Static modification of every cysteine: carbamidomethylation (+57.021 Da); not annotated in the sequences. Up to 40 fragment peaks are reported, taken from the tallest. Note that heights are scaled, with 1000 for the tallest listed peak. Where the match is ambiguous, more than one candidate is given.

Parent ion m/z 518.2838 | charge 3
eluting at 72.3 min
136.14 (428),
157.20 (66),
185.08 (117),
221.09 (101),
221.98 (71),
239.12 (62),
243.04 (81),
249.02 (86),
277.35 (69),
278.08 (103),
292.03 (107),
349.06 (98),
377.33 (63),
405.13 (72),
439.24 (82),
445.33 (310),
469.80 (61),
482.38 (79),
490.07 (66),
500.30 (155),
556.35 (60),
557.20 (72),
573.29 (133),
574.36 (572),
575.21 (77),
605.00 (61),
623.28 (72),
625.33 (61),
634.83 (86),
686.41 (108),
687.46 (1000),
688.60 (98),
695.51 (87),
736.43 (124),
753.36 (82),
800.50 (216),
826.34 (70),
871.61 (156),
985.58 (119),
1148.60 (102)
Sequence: GAYIYNALIEFIR[+10.0083] [near certain]
Mods: a heavy SILAC label on R13
Formula: C68[13C]6H111N13[15N]4O19
Monoisotopic mass: 1551.8325 Da
Intensity explained: 64%
Backbone bonds with an ion: 9 of 12
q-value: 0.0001
Organism: Homo sapiens
Precursor neutral mass: 1551.830 Da
Fragment annotation: [(687.46, "y5"), (574.36, "y4"), (136.14, "immonium Y"), (445.33, "y3"), (800.50, "y6"), (871.61, "y7"), (985.58, "y8"), (185.08, "y1"), (292.03, "b3"), (1148.60, "y9"), (688.60, "y5 isotope"), (753.36, "b7"), (575.21, "y4 isotope"), (557.20, "y4-NH3"), (405.13, "b4"), (556.35, "y4-H2O")]

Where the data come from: Organism: Homo sapiens. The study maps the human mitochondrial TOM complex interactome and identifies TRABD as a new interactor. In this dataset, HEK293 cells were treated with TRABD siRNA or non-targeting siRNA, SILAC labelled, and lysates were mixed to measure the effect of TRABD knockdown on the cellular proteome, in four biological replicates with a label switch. Conditions of this sample: strain: HEK293 Flp-In T-REx; material: whole cell lysate; medium: SILAC DMEM high glucose with 10% dialyzed FBS; time: 72 h after siRNA transfection; silac mix: TRABD siRNA versus non-targeting siRNA. The digesting enzyme was trypsin. Fragmentation by HCD; spectra measured on Orbitrap Ascend. The fragment scans are low resolution (about ±0.5 m/z).